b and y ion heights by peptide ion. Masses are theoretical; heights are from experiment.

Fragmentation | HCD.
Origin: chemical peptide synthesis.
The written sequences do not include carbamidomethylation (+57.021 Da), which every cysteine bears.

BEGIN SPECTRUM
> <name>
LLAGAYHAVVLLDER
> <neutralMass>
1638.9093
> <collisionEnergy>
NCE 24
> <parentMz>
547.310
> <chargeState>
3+
# m/z	Relative intensity	ion
175.12	8	y1
227.18	179	b2
298.21	19	b3
304.16	43	y2
399.22	6	b8++
419.19	16	y3
448.75	6	b9++
498.29	8	b10++
526.30	32	y9++
532.27	30	y4
554.83	3	b11++
607.83	16	y10++
643.35	12	y11++
645.36	34	y5
671.86	141	y12++
707.38	999	y13++
744.43	41	y6
763.92	151	y14++
843.49	30	y7
896.50	7	b9
914.53	33	y8
995.57	21	b10
1051.59	10	y9
1108.65	2	b11
END SPECTRUM

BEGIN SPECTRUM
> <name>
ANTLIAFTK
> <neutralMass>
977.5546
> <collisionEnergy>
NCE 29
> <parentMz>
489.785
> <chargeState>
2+
# m/z	Relative intensity	ion
147.11	117	y1
186.09	441	b2
248.16	203	y2
287.14	244	b3
290.18	8	y5++
346.72	40	y6++
395.23	212	y3
397.24	8	y7++
400.22	37	b4
454.27	6	y8++
466.27	531	y4
513.30	8	b5
579.35	999	y5
692.43	525	y6
793.48	664	y7
907.52	49	y8
END SPECTRUM

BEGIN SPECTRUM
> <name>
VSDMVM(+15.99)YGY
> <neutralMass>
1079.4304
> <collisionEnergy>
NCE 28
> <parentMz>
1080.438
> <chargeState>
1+
# m/z	Relative intensity	ion
182.08	31	y1
187.11	18	b2
239.10	42	y2
302.13	460	b3
402.17	220	y3
433.18	808	b4
532.24	471	b5
549.20	954	y4
648.27	141	y5
679.28	999	b6
779.31	38	y6
842.34	352	b7
894.34	18	y7
899.36	189	b8
END SPECTRUM

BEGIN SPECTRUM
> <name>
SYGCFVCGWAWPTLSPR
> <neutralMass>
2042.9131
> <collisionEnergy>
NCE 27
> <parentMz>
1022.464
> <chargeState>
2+
# m/z	Relative intensity	ion
175.12	32	y1
251.10	41	b2
272.17	176	y2
359.20	275	y3
468.15	55	b4
472.29	46	y4
573.34	44	y5
615.22	75	b5
670.39	999	y6
714.29	78	b6
856.47	456	y7
874.32	31	b7
927.50	384	y8
931.34	12	b8
1113.58	130	y9
1117.42	35	b9
1170.61	368	y10
1188.46	101	b10
1330.64	730	y11
1374.54	88	b11
1429.70	233	y12
1576.77	111	y13
1793.83	15	y15
END SPECTRUM

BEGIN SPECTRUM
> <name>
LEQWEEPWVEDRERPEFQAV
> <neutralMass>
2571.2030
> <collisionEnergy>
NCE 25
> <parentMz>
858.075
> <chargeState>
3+
# m/z	Relative intensity	ion
118.09	39	y1
159.09	36	W immonium
189.12	51	y2
243.13	338	b2
371.19	313	b3
557.27	68	b4
566.30	47	y9++
623.81	32	y10++
686.31	37	b5
688.33	42	y11++
690.35	24	y6
737.87	38	y12++
830.91	63	y13++
879.43	699	y14++
943.96	378	y15++
1008.48	777	y16++
1098.49	52	b8
1101.52	999	y17++
1131.59	38	y9
1165.55	409	y18++
1192.55	24	b18++
1228.07	18	b19++
1230.07	80	y19++
1246.62	20	y10
END SPECTRUM

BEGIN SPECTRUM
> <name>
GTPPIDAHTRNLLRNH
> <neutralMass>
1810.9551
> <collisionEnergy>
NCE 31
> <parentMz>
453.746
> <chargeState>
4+
# m/z	Relative intensity	ion
156.08	319	y1
159.08	209	b2
270.12	14	y2
387.55	27	y9+++
411.23	184	y10+++
426.22	16	y3
449.57	28	y11+++
487.27	88	y12+++
512.29	90	y8++
514.95	11	b14+++
519.62	999	y13+++
539.30	37	y4
551.97	973	y14+++
552.97	76	b15+++
580.82	62	y9++
616.34	196	y10++
673.86	522	y11++
730.40	260	y12++
766.43	11	y6
778.92	480	y13++
END SPECTRUM

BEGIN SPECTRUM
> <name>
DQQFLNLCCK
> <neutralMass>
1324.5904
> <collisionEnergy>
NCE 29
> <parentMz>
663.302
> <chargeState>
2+
# m/z	Relative intensity	ion
147.11	101	y1
244.09	830	b2
307.14	362	y2
372.15	475	b3
404.20	31	y6++
467.17	640	y3
477.73	9	y7++
519.22	236	b4
541.76	31	y8++
580.26	415	y4
632.30	59	b5
694.30	864	y5
746.35	19	b6
807.39	882	y6
859.43	43	b7
954.45	999	y7
1082.51	448	y8
END SPECTRUM

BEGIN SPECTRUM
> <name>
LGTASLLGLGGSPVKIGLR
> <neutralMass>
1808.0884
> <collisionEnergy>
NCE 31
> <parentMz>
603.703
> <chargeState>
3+
# m/z	Relative intensity	ion
171.11	155	b2
175.12	63	y1
272.16	153	b3
288.20	10	y2
293.71	14	y5++
343.20	43	b4
345.22	96	y3
391.77	117	y7++
430.23	45	b5
435.28	38	y8++
458.31	82	y4
463.79	33	y9++
492.30	295	y10++
543.31	48	b6
548.85	160	y11++
577.36	999	y12++
586.40	48	y5
633.90	742	y13++
656.40	26	b7
685.47	21	y6
690.44	311	y14++
713.42	14	b8
733.96	680	y15++
769.47	267	y16++
782.52	188	y7
820.00	123	y17++
848.51	330	y18++
869.56	41	y8
926.58	82	y9
983.60	251	y10
1096.68	29	y11
1153.71	119	y12
1266.79	34	y13
END SPECTRUM

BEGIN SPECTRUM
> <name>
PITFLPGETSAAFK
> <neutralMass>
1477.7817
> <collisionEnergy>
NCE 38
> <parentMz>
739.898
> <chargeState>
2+
# m/z	Relative intensity	ion
147.11	298	y1
211.14	963	b2
294.18	596	y2
312.19	711	b3
365.22	123	y3
436.26	214	y4
459.26	350	b4
523.29	163	y5
572.34	56	b5
624.34	210	y6
753.38	75	y7
907.45	999	y9
1020.54	114	y10
1268.65	130	y12
END SPECTRUM

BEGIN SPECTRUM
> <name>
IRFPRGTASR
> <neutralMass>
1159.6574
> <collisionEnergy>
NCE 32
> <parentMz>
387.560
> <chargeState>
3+
# m/z	Relative intensity	ion
175.12	460	y1
209.13	21	b3++
217.62	18	y4++
246.13	12	y5++
262.15	165	y2
270.19	278	b2
324.18	43	y6++
333.19	292	y3
335.71	180	b5++
372.71	322	y7++
414.75	94	b7++
417.26	373	b3
434.24	196	y4
446.24	999	y8++
450.26	142	b8++
491.26	680	y5
493.78	271	b9++
514.31	19	b4
524.29	23	y9++
END SPECTRUM

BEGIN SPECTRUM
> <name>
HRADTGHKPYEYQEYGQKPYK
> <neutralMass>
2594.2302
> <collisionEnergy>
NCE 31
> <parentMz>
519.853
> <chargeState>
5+
# m/z	Relative intensity	ion
147.11	999	y1
240.62	445	b4++
301.82	700	b8+++
388.18	325	b7++
388.53	191	b10+++
407.23	771	y3
431.54	448	b11+++
442.24	774	y7++
452.23	777	b8++
480.23	342	b4
485.90	738	b12+++
500.76	174	b9++
528.58	951	b13+++
535.32	303	y4
564.93	519	y13+++
571.60	768	b14+++
638.30	338	b6
646.81	451	b11++
652.32	373	y10++
720.40	929	y6
728.34	596	b12++
775.36	235	b7
792.37	667	b13++
846.90	299	y13++
856.89	370	b14++
END SPECTRUM

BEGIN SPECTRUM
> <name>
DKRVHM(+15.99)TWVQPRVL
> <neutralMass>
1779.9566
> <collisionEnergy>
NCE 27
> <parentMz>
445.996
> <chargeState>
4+
# m/z	Relative intensity	ion
132.10	56	y1
242.67	52	y4++
318.68	6	b5++
357.51	125	b8+++
387.27	21	y3
392.20	6	b6++
400.23	5	b3
442.72	63	b7++
484.32	999	y4
517.61	15	b12+++
535.76	462	b8++
550.63	11	b13+++
585.30	460	b9++
612.38	115	y5
636.36	11	b5
649.33	20	b10++
711.45	9	y6
END SPECTRUM

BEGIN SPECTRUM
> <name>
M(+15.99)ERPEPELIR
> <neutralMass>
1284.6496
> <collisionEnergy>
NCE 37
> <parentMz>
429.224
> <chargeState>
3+
# m/z	Relative intensity	ion
175.12	902	y1
201.15	7	y3++
217.10	41	b3++
265.62	13	b4++
277.09	20	b2
288.20	427	y2
314.19	182	y5++
330.14	42	b5++
378.67	8	b6++
401.29	999	y3
427.24	8	y7++
433.19	169	b3
505.29	135	y8++
530.33	699	y4
569.81	93	y9++
627.38	854	y5
659.28	264	b5
756.43	32	y6
853.48	178	y7
885.38	20	b7
END SPECTRUM